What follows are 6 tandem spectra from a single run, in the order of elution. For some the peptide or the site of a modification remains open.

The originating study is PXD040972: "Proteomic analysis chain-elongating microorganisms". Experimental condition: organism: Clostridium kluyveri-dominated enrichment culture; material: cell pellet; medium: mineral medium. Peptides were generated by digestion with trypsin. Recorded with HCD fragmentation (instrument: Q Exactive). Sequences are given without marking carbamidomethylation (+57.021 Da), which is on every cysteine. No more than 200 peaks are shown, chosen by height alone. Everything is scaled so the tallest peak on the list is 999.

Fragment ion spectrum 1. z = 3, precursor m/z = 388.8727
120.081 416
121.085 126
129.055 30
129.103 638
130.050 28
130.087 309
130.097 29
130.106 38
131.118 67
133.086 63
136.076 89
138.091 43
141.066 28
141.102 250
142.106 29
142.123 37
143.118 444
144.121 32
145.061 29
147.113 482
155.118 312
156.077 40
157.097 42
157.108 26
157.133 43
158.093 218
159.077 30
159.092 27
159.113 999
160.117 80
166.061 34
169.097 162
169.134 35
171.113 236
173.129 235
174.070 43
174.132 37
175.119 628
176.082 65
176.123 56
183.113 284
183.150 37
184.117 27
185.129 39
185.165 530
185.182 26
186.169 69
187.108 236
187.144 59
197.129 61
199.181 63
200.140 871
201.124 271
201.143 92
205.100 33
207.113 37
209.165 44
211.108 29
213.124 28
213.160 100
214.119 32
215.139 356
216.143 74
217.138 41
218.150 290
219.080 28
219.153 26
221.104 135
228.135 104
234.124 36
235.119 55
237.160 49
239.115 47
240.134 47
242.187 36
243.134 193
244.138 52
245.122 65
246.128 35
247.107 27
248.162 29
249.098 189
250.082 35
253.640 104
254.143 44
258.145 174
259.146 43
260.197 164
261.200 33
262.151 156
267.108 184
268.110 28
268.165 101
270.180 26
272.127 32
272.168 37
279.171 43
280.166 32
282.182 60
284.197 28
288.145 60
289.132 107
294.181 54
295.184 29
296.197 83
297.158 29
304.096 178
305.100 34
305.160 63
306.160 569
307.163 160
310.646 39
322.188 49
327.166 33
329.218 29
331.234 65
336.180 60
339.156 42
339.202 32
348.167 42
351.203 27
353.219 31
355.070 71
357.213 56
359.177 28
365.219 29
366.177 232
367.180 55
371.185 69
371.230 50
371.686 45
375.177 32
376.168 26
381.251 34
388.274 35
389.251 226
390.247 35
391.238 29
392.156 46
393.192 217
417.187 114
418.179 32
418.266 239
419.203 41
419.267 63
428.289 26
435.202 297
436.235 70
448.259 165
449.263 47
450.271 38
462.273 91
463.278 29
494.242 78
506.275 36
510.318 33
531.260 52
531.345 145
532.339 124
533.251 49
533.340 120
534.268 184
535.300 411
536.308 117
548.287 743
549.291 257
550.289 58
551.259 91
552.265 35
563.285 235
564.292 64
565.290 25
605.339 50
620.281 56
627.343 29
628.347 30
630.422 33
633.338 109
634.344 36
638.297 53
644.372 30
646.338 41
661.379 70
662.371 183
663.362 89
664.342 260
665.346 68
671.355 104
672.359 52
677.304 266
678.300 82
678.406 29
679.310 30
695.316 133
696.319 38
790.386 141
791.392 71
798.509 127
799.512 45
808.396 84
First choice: SVAVLGSGTMSR - near certain
Mods: none
Formula: C47H85N15O17S
Error: -0.5 ppm
Matched intensity: 20%
Marked peaks: 159.113 a(2); 175.119 y(1); 677.304 y(7)-H2O; 187.108 b(2); 158.093 y(1)-NH3; 393.192 y(3); 258.145 b(3); 169.097 b(2)-H2O; 262.151 y(2); 790.386 y(8)-H2O; 695.316 y(7); 551.259 y(5); 808.396 y(8); 160.117 a(2) iso1; 494.242 y(4); 791.392 y(8)-H2O iso1; 245.122 y(2)-NH3; 357.213 b(4); 620.281 y(6)-H2O; 176.123 y(1) iso1; 638.297 y(6); 533.251 y(5)-H2O; 240.134 b(3)-H2O; 259.146 b(3) iso1; 339.156 y(7)-H2O++; 310.646 y(6)-H2O++; 696.319 y(7) iso1; 552.265 y(5) iso1; 375.177 y(3)-H2O; 339.202 b(4)-H2O; 329.218 a(4); 284.197 int AVL; 157.108 y(1)-H2O; 376.168 y(3)-NH3; 270.180 int VAV

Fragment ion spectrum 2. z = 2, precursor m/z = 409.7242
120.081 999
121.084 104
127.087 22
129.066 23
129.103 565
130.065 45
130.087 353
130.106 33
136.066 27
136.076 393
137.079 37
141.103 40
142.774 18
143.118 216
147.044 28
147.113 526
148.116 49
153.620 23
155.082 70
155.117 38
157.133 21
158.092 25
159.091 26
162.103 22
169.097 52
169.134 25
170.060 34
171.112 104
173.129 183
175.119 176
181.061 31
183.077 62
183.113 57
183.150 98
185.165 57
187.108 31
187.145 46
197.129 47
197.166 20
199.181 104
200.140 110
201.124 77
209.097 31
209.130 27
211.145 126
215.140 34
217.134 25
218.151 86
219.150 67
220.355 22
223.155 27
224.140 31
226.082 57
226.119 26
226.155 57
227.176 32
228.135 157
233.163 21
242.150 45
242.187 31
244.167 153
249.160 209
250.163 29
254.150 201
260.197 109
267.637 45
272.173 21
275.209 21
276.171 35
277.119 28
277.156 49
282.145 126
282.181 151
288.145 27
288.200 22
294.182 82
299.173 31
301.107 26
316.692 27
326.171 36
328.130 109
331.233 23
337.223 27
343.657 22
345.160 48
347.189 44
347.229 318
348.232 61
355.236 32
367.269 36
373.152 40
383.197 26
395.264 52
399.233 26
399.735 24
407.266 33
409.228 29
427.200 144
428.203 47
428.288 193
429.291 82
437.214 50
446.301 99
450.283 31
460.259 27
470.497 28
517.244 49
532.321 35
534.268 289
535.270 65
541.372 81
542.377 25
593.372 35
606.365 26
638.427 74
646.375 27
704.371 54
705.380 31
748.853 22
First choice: [-17.0265]-QNFVSLK - likely
Marked peaks: 120.081 Imm-F; 129.103 y(1)-H2O; 147.113 y(1); 130.087 y(1)-NH3; 347.229 y(3); 428.288 y(4)-H2O; 260.197 y(2); 121.084 Imm-F iso1; 446.301 y(4); 429.291 y(4)-H2O iso1; 348.232 y(3) iso1; 226.082 b(2); 148.116 y(1) iso1; 345.160 a(3); 373.152 b(3); 593.372 y(5); 215.140 y(4)-NH3++; 130.106 y(1)-H2O iso1; 242.187 y(2)-H2O

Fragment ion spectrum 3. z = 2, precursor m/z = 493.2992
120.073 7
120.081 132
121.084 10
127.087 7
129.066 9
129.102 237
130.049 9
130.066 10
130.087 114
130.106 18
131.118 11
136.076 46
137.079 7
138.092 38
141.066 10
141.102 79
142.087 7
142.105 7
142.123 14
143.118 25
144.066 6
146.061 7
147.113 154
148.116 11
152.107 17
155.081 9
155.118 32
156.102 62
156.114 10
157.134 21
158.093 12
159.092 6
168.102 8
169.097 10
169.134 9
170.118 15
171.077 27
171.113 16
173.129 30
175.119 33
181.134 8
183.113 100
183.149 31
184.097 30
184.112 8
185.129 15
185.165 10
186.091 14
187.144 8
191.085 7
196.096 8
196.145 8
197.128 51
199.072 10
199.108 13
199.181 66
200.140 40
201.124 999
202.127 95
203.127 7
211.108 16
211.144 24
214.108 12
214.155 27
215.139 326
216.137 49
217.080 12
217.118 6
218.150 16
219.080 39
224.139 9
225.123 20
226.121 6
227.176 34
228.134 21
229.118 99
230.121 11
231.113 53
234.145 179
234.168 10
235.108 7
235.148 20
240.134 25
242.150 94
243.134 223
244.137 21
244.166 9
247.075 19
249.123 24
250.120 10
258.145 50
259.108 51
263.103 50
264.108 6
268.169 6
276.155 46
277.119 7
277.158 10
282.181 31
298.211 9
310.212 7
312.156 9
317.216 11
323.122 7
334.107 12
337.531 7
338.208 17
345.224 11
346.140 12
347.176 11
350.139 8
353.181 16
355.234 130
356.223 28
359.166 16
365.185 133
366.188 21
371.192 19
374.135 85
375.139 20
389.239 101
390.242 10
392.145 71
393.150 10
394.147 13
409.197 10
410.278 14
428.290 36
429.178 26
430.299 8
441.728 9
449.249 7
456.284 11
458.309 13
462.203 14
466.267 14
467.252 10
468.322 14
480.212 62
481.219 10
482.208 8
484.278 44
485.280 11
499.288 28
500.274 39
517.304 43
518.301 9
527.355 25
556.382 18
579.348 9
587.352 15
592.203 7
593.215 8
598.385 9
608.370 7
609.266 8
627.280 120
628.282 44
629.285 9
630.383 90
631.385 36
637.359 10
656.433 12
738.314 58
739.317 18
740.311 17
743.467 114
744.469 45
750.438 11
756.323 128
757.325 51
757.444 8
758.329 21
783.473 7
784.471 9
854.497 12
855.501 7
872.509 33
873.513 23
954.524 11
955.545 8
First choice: LEILQIEK - near certain
Mods: none
Formula: C45H80N10O14
Error: -1.7 ppm
Matched intensity: 30%
Marked peaks: 215.139 a(2); 129.102 y(1)-H2O; 243.134 b(2); 147.113 y(1); 355.234 int ILQ; 743.467 y(6); 130.087 y(1)-NH3; 389.239 y(3); 630.383 y(5); 258.145 y(2)-H2O; 276.155 y(2); 744.469 y(6) iso1; 484.278 int EILQ; 500.274 y(4)-NH3; 631.385 y(5) iso1; 872.509 y(7); 499.288 y(4)-H2O; 873.513 y(7) iso1; 244.137 b(2) iso1; 225.123 b(2)-H2O; 371.192 int QIE; 338.208 b(3)-H2O; 353.181 int QIE-H2O; 854.497 y(7)-H2O; 148.116 y(1) iso1; 485.280 int EILQ iso1; 277.158 y(2) iso1; 390.242 y(3) iso1; 579.348 b(5)-H2O; 855.501 y(7)-H2O iso1

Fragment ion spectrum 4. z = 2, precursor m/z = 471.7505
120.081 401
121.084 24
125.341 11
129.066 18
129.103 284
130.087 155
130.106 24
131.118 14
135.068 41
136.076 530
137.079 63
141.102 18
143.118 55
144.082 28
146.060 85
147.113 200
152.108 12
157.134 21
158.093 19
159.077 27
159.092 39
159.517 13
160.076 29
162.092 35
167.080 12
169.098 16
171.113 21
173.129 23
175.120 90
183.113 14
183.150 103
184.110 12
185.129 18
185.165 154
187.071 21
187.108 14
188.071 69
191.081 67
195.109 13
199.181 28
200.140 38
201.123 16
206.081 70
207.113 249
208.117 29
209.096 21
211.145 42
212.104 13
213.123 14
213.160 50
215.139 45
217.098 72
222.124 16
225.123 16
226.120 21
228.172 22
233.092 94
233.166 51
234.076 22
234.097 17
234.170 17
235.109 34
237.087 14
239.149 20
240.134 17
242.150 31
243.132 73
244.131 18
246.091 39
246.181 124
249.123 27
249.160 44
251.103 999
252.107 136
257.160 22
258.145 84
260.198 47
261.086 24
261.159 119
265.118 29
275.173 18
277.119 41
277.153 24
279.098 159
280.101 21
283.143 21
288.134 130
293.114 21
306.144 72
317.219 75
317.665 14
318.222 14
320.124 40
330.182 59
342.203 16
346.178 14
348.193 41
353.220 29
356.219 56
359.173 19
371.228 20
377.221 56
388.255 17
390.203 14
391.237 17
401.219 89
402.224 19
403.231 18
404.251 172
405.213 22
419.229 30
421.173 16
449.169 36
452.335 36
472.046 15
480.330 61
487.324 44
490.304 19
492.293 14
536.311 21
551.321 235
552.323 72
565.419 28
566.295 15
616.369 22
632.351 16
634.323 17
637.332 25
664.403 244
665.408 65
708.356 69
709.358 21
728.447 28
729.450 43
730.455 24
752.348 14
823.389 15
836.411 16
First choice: DYLFSAVK - very likely
Mods: none
Formula: C45H67N9O13
Error: +0.7 ppm
Matched intensity: 64%
Marked peaks: 251.103 a(2); 136.076 Imm-Y; 120.081 Imm-F; 129.103 y(1)-H2O; 207.113 int FS-CO; 664.403 y(6); 551.321 y(5); 147.113 y(1); 404.251 y(4); 279.098 b(2); 130.087 y(1)-NH3; 252.107 a(2) iso1; 288.134 int FSA-H2O; 246.181 y(2); 261.159 int LF; 258.145 int SAV; 317.219 y(3); 306.144 int FSA; 217.098 int FS-H2O; 552.323 y(5) iso1; 665.408 y(6) iso1; 137.079 Imm-Y iso1; 330.182 int LFS-H2O; 143.118 int AV-CO; 233.166 int LF-CO; 249.160 int YL-CO; 348.193 int LFS; 235.109 int FS; 419.229 int LFSA; 208.117 int FS-CO iso1; 159.077 int SA; 121.084 Imm-F iso1; 261.086 b(2)-H2O; 130.106 y(1)-H2O iso1; 277.153 int YL; 228.172 y(2)-H2O; 405.213 int FSAV; 280.101 b(2) iso1; 171.113 int AV; 234.170 int LF-CO iso1; 240.134 int SAV-H2O; 318.222 y(3) iso1

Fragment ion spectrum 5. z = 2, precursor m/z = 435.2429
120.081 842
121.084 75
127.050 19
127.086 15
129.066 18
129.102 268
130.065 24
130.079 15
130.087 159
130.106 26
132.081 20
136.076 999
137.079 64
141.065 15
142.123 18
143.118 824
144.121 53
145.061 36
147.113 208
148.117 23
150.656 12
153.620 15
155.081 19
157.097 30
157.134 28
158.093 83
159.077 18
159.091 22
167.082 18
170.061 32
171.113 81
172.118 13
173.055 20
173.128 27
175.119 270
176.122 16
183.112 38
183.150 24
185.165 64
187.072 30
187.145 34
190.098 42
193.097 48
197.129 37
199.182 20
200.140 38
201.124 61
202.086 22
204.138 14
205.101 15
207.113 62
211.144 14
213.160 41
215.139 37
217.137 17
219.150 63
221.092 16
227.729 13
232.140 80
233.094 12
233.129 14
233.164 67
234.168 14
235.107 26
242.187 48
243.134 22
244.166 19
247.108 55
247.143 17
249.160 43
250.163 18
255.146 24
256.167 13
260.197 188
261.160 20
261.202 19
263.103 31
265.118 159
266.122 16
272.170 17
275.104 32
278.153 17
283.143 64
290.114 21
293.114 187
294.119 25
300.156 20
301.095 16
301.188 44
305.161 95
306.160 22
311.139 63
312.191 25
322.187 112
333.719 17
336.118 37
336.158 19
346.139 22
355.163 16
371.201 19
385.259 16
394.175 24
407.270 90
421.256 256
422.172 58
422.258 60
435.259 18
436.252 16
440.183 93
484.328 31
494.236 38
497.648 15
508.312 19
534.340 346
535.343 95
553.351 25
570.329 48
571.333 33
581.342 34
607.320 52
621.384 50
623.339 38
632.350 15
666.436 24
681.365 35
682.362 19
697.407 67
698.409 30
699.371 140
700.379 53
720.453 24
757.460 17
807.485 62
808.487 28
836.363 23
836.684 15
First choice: GIEYFLK - likely
Marked peaks: 136.076 Imm-Y; 120.081 Imm-F; 143.118 a(2); 129.102 y(1)-H2O; 147.113 y(1); 260.197 y(2); 293.114 int EY; 265.118 int EY-CO; 130.087 y(1)-NH3; 699.371 y(5); 440.183 int EYF; 407.270 y(3); 171.113 b(2); 121.084 Imm-F iso1; 233.164 int FL-CO; 283.143 int YF-CO; 137.079 Imm-Y iso1; 311.139 int YF; 422.172 int EYF-H2O; 144.121 a(2) iso1; 700.379 y(5) iso1; 242.187 y(2)-H2O; 570.329 y(4); 215.139 int IE-CO; 681.365 y(5)-H2O; 571.333 y(4) iso1; 275.104 int EY-H2O; 294.119 int EY iso1; 148.117 y(1) iso1; 243.134 int IE; 261.160 int FL; 300.156 b(3); 261.202 y(2) iso1; 266.122 int EY-CO iso1; 234.168 int FL-CO iso1; 172.118 b(2) iso1

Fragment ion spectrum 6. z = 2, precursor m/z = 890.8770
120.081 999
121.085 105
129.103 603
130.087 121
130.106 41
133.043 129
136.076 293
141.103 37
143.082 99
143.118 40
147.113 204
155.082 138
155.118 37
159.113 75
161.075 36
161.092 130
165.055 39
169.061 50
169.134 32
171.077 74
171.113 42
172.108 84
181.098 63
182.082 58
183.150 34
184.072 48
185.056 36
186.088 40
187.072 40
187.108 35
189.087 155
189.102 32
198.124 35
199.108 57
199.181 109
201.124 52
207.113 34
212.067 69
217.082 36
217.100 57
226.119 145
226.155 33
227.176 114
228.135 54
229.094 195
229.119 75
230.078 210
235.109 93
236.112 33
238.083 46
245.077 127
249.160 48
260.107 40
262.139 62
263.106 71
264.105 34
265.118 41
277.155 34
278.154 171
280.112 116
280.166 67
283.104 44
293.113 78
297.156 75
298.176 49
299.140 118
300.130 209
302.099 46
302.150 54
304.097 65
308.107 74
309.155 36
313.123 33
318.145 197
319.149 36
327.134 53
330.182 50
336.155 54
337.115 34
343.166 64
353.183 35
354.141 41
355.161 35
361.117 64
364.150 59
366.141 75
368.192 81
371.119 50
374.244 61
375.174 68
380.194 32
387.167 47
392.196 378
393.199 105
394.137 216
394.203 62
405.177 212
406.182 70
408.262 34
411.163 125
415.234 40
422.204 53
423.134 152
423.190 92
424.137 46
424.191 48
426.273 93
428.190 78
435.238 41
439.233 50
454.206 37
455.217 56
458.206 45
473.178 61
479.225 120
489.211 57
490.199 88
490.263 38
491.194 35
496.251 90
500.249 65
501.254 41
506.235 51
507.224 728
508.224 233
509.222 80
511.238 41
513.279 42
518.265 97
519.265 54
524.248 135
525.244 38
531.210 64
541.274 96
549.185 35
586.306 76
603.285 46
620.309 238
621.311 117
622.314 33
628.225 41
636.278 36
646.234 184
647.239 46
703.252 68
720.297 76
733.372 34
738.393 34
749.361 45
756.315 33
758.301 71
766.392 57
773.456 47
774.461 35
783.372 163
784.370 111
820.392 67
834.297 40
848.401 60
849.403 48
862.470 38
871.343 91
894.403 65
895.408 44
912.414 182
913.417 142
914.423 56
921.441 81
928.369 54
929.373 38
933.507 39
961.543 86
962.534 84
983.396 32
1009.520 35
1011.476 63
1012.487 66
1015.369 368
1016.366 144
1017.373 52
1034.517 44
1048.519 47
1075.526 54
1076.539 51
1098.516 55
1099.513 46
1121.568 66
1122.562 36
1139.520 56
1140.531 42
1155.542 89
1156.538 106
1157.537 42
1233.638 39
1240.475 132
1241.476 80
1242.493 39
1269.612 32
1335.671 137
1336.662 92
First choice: NNAAGLPGAPGMGGMDGMY - very likely
Mods: none
Formula: C73H113N21O25S3
Error: +0.9 ppm
Matched intensity: 13%
Marked peaks: 1015.369 y(10); 136.076 Imm-Y; 300.130 b(3); 229.094 b(2); 1016.366 y(10) iso1; 524.248 b(6)-NH3; 1240.475 y(13); 411.163 b(5)-NH3; 541.274 b(6); 1241.476 y(13) iso1; 428.190 b(5); 212.067 b(2)-NH3; 182.082 y(1); 766.392 b(9); 1017.373 y(10) iso2; 749.361 b(9)-NH3; 283.104 b(3)-NH3; 513.279 a(6); 354.141 b(4)-NH3; 738.393 a(9); 313.123 y(2)